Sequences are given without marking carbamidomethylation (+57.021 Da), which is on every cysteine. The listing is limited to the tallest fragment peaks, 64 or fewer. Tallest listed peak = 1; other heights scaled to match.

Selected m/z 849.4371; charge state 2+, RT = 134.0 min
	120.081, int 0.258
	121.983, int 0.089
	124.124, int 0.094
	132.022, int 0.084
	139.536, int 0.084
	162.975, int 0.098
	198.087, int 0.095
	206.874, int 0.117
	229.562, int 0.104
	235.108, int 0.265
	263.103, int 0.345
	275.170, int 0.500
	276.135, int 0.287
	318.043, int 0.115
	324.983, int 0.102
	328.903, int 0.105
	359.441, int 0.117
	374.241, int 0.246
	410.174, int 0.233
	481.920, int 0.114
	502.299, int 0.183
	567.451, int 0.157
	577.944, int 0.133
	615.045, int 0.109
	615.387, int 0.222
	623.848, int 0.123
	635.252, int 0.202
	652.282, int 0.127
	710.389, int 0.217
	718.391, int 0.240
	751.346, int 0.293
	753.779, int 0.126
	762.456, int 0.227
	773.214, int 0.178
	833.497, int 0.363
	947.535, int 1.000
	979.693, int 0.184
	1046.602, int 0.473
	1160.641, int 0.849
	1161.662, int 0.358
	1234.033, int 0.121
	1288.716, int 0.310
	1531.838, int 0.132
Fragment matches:
- 120.081: Imm-F
- 235.108: a2
- 263.103: b2
- 275.170: y3
- 276.135: int FQ
- 374.241: y4
- 410.174: b3
- 502.299: y5
- 615.387: y6
- 635.252: b5-NH3
- 652.282: b5
- 718.391: y13++
- 751.346: b6
- 762.456: y7
- 833.497: y8
- 947.535: y9
- 1046.602: y10
- 1160.641: y11
- 1288.716: y12
Best hit: DFFQNVNAFLQVGAK (99%)
PTMs: none
Cleavages seen: 11 of 14
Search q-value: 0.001
From protein: Non-selective voltage-gated ion channel 1 (POR1, P04840)
Location: 191-205
Species: Saccharomyces cerevisiae
Peptide ends: one end was not made by the enzyme
Order not fixed by the main ion series: D1-F2, G13-K15

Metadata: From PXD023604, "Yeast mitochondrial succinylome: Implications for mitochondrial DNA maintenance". This sample is of Saccharomyces cerevisiae origin. enzyme=trypsin. The measurements used LTQ Orbitrap Elite as the mass spectrometer and HCD for fragmentation.